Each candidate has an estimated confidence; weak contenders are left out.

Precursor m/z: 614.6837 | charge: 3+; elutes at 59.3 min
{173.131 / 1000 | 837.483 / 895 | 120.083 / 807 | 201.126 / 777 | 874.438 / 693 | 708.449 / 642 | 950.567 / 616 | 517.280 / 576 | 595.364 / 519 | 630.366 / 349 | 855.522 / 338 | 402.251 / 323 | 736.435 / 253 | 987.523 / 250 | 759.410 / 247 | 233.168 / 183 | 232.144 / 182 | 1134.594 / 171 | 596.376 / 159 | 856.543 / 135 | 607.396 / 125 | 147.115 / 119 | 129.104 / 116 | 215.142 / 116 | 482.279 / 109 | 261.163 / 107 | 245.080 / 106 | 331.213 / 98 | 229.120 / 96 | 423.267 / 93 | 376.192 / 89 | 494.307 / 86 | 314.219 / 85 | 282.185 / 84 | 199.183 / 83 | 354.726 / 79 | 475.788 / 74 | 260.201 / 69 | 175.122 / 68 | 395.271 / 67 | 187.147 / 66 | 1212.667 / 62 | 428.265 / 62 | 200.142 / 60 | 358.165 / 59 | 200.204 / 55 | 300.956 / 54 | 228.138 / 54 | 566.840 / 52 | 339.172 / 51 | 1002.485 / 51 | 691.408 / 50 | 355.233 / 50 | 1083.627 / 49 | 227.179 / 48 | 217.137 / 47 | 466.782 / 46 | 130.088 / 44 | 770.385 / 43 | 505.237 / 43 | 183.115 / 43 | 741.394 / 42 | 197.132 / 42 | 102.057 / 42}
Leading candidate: KNAPAIIFIDEIDAVGR (confidence 0.98)
Modifications: none | Chemical formula: C83H136N22O25 | Precursor mass error: +13.3 ppm | Cleavages seen: 12 of 16 | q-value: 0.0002
Fragment matches: y1 = 175.12, y2 = 232.14, y3 = 331.21, y4 = 402.25, y5 = 517.28, y6 = 630.37, y7 = 759.41, y8 = 874.44, y9 = 987.52, y10 = 1134.59, b5 = 482.28, b6 = 595.36, b7 = 708.45, b7(2+) = 354.73, b8 = 855.52, b8(2+) = 428.27, b10 = 1083.63, y7-H2O = 741.39, internal II-CO = 199.18, internal ID-CO = 201.13, internal II = 227.18, internal AVG = 228.14, internal ID = 229.12, internal IF-CO = 233.17, internal DE = 245.08, internal IF = 261.16, internal PAI = 282.19, internal IDE = 358.17, internal FID = 376.19, internal PAII = 395.27, internal FIDE = 505.24, immonium E = 102.06, immonium F = 120.08

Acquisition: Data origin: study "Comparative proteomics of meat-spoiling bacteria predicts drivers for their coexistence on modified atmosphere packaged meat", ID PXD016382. Enzyme used for proteolysis: trypsin. Mass spectrometer: Q Exactive HF-X. Fragmentation method: HCD.